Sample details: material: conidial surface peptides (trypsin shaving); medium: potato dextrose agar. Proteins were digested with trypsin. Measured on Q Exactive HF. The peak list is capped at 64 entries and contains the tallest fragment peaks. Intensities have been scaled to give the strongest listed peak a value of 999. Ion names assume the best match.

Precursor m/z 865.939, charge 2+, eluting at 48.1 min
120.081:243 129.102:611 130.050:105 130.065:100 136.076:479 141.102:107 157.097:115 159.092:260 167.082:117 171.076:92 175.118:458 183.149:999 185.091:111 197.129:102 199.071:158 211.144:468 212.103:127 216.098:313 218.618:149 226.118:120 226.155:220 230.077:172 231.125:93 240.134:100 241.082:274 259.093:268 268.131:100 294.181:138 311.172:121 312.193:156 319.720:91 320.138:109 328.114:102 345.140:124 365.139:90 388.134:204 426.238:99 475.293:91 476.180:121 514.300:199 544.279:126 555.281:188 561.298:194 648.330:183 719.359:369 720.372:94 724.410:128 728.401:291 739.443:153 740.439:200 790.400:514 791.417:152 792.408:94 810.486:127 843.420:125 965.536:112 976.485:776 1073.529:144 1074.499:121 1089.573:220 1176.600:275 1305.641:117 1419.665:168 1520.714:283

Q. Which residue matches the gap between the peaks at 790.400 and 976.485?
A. A difference of 186.085 is observed; it matches tryptophan (W), residue mass 186.079.

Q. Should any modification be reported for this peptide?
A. Negative.

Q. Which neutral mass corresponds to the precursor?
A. By the relation M = (m/z − 1.00728) × 2, M is 1729.863 Da.

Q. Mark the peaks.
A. {"a2": 183.15, "y9": 976.49, "y8": 790.40, "b2": 211.14, "y1": 175.12, "y7": 719.36, "int. TN": 216.10, "y14": 1520.71, "y11": 1176.60, "imm. W": 159.09, "y10": 1089.57, "y5": 561.30, "b5": 555.28, "y6": 648.33, "y13": 1419.67, "b3": 312.19, "b3-H2O": 294.18, "y5-NH3": 544.28, "int. TNE": 345.14, "int. SP-H2O": 167.08, "y12": 1305.64, "int. SP-CO": 157.10, "int. SP": 185.09, "b4": 426.24}

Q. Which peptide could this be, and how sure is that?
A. PITNESIWAASPSTTR, probability 99%

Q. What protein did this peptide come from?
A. Integral membrane bound transporter domain-containing protein (Aud_000719, A0A8E0QJ50, Aspergillus udagawae), residues 2 to 17; it is shared, with other genes numbering 3.

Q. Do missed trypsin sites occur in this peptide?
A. No missed cleavages.